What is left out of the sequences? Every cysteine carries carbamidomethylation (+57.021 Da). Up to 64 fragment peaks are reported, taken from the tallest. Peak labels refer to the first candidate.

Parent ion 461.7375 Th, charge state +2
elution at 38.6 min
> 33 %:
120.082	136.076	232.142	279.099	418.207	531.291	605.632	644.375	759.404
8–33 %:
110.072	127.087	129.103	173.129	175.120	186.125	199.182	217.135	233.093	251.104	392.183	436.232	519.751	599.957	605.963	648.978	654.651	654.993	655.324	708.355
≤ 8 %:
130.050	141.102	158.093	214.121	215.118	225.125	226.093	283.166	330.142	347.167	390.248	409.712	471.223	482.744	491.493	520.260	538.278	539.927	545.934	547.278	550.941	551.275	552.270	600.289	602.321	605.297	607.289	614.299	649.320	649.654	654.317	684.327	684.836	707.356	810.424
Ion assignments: y1 = 175.12, y2 = 232.14, y3 = 347.17, y4 = 418.21, y5 = 531.29, y6 = 644.38, y7 = 759.40, b2 = 279.10, b3 = 392.18, y1-NH3 = 158.09, y2-NH3 = 215.12, y3-NH3 = 330.14, a2 = 251.10, imm. Y = 136.08
Sequence: YDIIADGR
ID confidence: 0.99
Other possibilities: none in contention
Precursor error: +5.3 ppm
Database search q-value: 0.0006
Source protein: Titin (TTN, A0ABM5EUM0)
Residues: 14402-14409
Species: Pogona vitticeps
Observed mass: 921.460 Da
Residues the ladder does not order: none

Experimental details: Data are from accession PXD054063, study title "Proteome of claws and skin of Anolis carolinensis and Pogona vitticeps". Species listed for the study: Anolis carolinensis and Pogona vitticeps. The sample: material: back skin. The protease used was trypsin. MS2 spectra: HCD, acquired on Orbitrap Exploris 480.